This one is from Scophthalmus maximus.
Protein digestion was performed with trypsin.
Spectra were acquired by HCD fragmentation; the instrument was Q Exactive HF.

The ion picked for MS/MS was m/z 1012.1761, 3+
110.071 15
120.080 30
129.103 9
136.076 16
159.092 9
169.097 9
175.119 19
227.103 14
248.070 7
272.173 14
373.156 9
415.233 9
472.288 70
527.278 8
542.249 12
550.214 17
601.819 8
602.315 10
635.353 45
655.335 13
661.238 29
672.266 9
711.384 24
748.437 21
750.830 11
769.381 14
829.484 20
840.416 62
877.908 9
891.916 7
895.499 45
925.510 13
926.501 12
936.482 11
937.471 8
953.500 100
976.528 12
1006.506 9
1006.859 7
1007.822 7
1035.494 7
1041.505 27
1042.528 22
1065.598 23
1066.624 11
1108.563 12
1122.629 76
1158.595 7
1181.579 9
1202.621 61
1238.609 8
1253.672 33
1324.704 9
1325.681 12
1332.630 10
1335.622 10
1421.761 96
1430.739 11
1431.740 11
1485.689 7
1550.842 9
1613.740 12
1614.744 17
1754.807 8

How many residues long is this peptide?
Number of residues: 27.

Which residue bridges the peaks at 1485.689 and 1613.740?
It works out to 128.051, which fits glutamine (Q) (residue mass 128.059).

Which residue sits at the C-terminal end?
R (arginine).

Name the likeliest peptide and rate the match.
#1 AWHFLNALPGMSC(cam)QPAMGGIFLYPSLR	probable, 90%

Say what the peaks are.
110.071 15 immonium H
120.080 30 immonium F
129.103 9 ?
136.076 16 immonium Y
159.092 9 immonium W
169.097 9 internal PA
175.119 19 y1
227.103 14 ?
248.070 7 internal SC(cam)
272.173 14 ?
373.156 9 internal PGMS
415.233 9 ?
472.288 70 y4
527.278 8 ?
542.249 12 b4
550.214 17 ?
601.819 8 ?
602.315 10 ?
635.353 45 y5
655.335 13 b5
661.238 29 ?
672.266 9 ?
711.384 24 y13 2+
748.437 21 y6
750.830 11 ?
769.381 14 b6
829.484 20 ?
840.416 62 b7
877.908 9 ?
891.916 7 ?
895.499 45 y7
925.510 13 a8
926.501 12 ?
936.482 11 b8-NH3
937.471 8 ?
953.500 100 b8
976.528 12 ?
1006.506 9 p-NH3 3+
1006.859 7 ?
1007.822 7 ?
1035.494 7 ?
1041.505 27 y19 2+
1042.528 22 ?
1065.598 23 y9
1066.624 11 ?
1108.563 12 ?
1122.629 76 y10
1158.595 7 ?
1181.579 9 y22-H2O 2+
1202.621 61 ?
1238.609 8 b11
1253.672 33 y11
1324.704 9 y12
1325.681 12 ?
1332.630 10 ?
1335.622 10 ?
1421.761 96 y13
1430.739 11 ?
1431.740 11 ?
1485.689 7 b13
1550.842 9 ?
1613.740 12 b14
1614.744 17 b14 isotope
1754.807 8 ?

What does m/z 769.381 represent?
The peak at m/z 769.381 comes from b6, that is, the first 6 residues (AWHFLN), charge 1+.

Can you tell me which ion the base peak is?
It is b8 at m/z 953.500: the first 8 residues (AWHFLNAL), charge 1+.

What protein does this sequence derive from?
alanine transaminase (LOC118318705, A0A8D3CX05), residues 374 to 400 (not unique: other genes encoding it, 2).

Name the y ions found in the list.
y1, y4, y5, y6, y7, y9, y10, y11, y12, y13 and y19.